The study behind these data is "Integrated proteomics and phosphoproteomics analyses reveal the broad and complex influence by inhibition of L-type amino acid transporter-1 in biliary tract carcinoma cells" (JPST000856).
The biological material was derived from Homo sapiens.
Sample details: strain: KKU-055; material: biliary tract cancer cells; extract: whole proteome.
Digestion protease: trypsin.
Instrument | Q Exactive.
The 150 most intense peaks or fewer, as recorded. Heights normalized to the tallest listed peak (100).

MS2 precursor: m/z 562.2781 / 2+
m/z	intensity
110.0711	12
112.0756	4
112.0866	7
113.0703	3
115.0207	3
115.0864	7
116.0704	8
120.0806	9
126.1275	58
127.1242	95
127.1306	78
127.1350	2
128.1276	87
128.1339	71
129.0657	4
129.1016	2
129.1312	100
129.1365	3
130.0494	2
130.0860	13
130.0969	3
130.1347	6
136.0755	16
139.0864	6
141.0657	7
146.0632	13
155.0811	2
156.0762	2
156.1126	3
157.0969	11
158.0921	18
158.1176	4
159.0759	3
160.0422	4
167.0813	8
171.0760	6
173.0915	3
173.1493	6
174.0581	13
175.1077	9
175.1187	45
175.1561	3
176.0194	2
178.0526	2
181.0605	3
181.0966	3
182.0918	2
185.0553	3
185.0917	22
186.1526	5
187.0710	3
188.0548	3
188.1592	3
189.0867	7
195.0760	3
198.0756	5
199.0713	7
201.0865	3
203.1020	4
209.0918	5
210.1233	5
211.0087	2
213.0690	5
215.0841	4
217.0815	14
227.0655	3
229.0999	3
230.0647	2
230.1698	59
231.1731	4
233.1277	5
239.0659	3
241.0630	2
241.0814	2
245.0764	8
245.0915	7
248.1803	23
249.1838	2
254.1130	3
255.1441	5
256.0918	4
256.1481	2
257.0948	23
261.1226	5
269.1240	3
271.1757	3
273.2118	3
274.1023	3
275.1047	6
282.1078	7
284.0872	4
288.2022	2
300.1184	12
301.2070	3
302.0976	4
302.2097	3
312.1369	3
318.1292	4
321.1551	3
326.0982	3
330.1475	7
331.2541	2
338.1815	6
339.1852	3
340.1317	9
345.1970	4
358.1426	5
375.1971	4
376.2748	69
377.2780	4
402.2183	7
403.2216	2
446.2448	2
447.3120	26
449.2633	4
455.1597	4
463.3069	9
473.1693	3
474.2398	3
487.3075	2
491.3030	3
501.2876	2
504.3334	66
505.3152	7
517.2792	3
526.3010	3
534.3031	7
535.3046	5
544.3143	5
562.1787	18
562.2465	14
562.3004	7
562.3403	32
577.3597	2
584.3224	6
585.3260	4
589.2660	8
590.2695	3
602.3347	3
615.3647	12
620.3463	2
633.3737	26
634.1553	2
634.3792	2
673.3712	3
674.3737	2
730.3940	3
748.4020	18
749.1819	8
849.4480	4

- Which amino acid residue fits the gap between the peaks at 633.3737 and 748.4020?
  It works out to 115.0283, which fits aspartate (D) (residue mass 115.0269).

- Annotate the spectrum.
  126.1275 is reporter ion | 127.1242 is reporter ion | 127.1306 is reporter ion | 127.1350 is reporter ion | 128.1276 is reporter ion | 128.1339 is reporter ion | 129.1312 is reporter ion | 129.1365 is reporter ion | 130.1347 is reporter ion | 146.0632 is a_1 | 174.0581 is b_1 | 230.1698 is whole tag | 231.1731 is whole tag 13C | 257.0948 is b_2-H2O | 275.1047 is b_2 | 284.0872 is internal-DEG-H2O | 300.1184 is internal-TTD-H2O | 302.0976 is internal-DEG | 318.1292 is internal-TTD | 358.1426 is b_3-H2O | 376.2748 is y_1 | 377.2780 is y_1 13C | 447.3120 is y_2 | 473.1693 is b_4-H2O | 487.3075 is y_3-NH3 | 504.3334 is y_3 | 615.3647 is y_4-H2O | 633.3737 is y_4 | 634.3792 is y_4 13C | 730.3940 is y_5-H2O | 748.4020 is y_5 | 849.4480 is y_6

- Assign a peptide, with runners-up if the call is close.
  (ac)-MTTDEGAK(tmt)
Match probability: 0.99

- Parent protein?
  Peptidyl-prolyl cis-trans isomerase FKBP5 (FKBP5, Q13451), residues 1 to 8.

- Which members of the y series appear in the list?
  y1, y2, y3, y4, y5 and y6.

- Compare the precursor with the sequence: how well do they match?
  m/z calculated: 562.2788. Resulting error: -1.2 ppm.

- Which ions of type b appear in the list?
  b1 and b2.